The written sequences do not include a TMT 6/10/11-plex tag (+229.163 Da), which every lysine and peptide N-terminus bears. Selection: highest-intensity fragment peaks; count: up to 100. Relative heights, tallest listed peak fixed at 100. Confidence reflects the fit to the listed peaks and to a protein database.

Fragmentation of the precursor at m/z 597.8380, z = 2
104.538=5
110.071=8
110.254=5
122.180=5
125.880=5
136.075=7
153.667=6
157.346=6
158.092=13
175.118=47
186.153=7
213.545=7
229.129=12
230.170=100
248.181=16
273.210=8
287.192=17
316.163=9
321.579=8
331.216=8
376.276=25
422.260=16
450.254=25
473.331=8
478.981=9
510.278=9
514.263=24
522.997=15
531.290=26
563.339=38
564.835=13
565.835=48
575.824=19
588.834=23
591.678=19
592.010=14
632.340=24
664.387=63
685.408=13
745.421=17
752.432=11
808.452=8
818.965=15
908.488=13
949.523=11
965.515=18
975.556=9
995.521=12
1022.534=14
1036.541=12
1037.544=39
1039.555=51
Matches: {"GYLTPTSAR": 0.99}
Error: +0.6 ppm | Intensity explained: 51% | Source protein: DNA-directed RNA polymerase subunit (POLR1A, A0A8C0MZN9) | Location: 254-262 | Organism: Canis lupus
Explained peaks:
y1	175.118
y5	531.290
y6	632.340
y7	745.421
y8	908.488
b1	287.192
b2	450.254
b3	563.339
b4	664.387
b7	949.523
y1-NH3	158.092
y2-NH3	229.129
y3-NH3	316.163
y5-NH3	514.263
a2	422.260
precursor-H2O^2	588.834
imm. Y	136.075
cleaved tag	230.170

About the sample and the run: Material from Canis lupus familiaris was analysed. Experimental condition: strain: MDCK-II. Proteins were subjected to digestion with trypsin. For these measurements the instrument was Orbitrap Fusion Lumos.